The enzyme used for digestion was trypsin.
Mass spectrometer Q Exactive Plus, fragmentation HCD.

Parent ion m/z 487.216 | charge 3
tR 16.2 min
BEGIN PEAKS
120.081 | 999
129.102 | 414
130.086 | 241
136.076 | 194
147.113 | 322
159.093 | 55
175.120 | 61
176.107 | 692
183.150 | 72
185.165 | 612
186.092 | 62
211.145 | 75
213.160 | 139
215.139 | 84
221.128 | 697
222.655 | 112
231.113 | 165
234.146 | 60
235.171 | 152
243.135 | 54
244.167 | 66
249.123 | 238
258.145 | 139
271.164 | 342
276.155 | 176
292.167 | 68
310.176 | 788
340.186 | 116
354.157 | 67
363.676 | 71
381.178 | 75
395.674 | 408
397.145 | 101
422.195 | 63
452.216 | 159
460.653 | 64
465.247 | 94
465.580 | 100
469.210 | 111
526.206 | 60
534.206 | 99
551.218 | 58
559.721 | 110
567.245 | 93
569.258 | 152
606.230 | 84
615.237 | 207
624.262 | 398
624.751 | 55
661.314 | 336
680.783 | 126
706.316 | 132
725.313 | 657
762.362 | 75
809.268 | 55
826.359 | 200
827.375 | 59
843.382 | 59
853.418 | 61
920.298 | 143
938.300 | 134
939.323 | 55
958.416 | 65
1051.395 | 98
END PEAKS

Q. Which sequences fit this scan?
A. VLEC[Carbamidomethyl]DHHSGDYK (confidence 0.99)

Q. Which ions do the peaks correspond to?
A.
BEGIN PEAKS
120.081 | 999 none
129.102 | 414 y(1)-18
130.086 | 241 y(1)-17
136.076 | 194 Imm-Y
147.113 | 322 y(1)
159.093 | 55 none
175.120 | 61 none
176.107 | 692 none
183.150 | 72 none
185.165 | 612 a(2)
186.092 | 62 none
211.145 | 75 none
213.160 | 139 b(2)
215.139 | 84 none
221.128 | 697 none
222.655 | 112 none
231.113 | 165 none
234.146 | 60 none
235.171 | 152 none
243.135 | 54 none
244.167 | 66 none
249.123 | 238 none
258.145 | 139 none
271.164 | 342 none
276.155 | 176 none
292.167 | 68 y(2)-18
310.176 | 788 y(2)
340.186 | 116 none
354.157 | 67 none
363.676 | 71 none
381.178 | 75 none
395.674 | 408 none
397.145 | 101 int. HSGD
422.195 | 63 y(7)^2
452.216 | 159 none
460.653 | 64 none
465.247 | 94 none
465.580 | 100 none
469.210 | 111 none
526.206 | 60 none
534.206 | 99 none
551.218 | 58 none
559.721 | 110 y(9)^2
567.245 | 93 none
569.258 | 152 y(5)
606.230 | 84 none
615.237 | 207 y(10)-18^2
624.262 | 398 none
624.751 | 55 none
661.314 | 336 none
680.783 | 126 y(11)^2
706.316 | 132 y(6)
725.313 | 657 none
762.362 | 75 none
809.268 | 55 none
826.359 | 200 none
827.375 | 59 none
843.382 | 59 y(7)
853.418 | 61 none
920.298 | 143 none
938.300 | 134 none
939.323 | 55 none
958.416 | 65 none
1051.395 | 98 none
END PEAKS

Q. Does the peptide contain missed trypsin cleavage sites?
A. The peptide contains none.

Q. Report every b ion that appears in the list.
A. b2.

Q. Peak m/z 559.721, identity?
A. The signal at m/z 559.721 corresponds to y(9)^2, namely the last 9 residues (CDHHSGDYK), charge 2+.

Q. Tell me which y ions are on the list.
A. y1, y2, y5, y6, y7, y9 and y11.